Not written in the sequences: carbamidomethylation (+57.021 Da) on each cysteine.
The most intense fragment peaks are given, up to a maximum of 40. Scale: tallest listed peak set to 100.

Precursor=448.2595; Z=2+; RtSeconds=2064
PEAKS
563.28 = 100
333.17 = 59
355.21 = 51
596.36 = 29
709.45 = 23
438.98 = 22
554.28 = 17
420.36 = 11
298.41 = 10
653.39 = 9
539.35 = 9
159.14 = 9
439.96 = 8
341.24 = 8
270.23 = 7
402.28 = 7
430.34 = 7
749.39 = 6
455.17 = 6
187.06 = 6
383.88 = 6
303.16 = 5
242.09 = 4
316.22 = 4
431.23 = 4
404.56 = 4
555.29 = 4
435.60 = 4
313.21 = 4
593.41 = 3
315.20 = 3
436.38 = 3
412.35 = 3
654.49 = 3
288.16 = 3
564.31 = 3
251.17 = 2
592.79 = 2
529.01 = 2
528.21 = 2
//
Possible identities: {"FRTSTRK": "long shot"}
Neutral mass: 894.504 Da
Fragment ions: 303.16 -> y2; 438.98 -> parent-H2O++; 593.41 -> b5; 749.39 -> b6

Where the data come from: Sample source (organism): Staphylococcus aureus subsp. aureus str. Newman. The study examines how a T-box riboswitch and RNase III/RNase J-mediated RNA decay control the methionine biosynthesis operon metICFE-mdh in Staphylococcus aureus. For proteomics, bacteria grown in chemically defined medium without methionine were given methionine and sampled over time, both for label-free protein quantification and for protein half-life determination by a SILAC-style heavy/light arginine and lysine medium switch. The peptides result from digestion with trypsin. Ion dissociation was performed by CID. Fragment tolerance: 0.5 m/z.